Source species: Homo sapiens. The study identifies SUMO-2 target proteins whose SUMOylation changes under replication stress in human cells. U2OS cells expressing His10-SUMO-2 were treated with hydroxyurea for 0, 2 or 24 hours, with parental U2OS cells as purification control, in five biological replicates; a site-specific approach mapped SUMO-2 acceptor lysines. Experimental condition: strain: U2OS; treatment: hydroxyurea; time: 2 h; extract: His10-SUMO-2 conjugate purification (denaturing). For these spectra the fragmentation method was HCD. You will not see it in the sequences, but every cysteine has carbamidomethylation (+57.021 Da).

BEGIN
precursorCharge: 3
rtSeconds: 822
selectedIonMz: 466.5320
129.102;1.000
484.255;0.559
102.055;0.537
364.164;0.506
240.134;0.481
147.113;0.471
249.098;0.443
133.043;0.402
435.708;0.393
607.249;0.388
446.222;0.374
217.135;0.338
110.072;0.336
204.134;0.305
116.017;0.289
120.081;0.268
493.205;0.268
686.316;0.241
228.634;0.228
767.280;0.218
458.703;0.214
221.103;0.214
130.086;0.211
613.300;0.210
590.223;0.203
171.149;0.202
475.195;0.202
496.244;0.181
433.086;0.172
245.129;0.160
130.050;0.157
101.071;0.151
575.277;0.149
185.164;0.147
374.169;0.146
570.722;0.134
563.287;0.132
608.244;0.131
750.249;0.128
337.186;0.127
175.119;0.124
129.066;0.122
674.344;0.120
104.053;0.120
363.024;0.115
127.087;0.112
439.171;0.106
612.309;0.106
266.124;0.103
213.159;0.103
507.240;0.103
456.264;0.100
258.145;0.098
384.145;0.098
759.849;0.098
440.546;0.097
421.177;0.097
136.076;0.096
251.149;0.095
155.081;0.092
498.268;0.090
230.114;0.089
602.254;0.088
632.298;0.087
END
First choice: EKPFECNECGK, very strong
Modified residues: only the fixed ones
Calculated mass: 1396.5751 Da
Share of listed intensity explained: 50%
Bond coverage: 7 of 10
Neutral mass: 1396.574 Da
Identified fragments:
147.113 y1
204.134 y2
364.164 y3
493.205 y4
607.249 y5
767.280 y6
384.145 y6^2
570.722 y9^2
258.145 b2
129.102 y1-18
130.086 y1-17
475.195 y4-18
590.223 y5-17
750.249 y6-17
240.134 b2-18
337.186 b3-18
484.255 b4-18
613.300 b5-18
102.055 a1
374.169 int(PFE)
120.081 immonium F
133.043 immonium C(cam)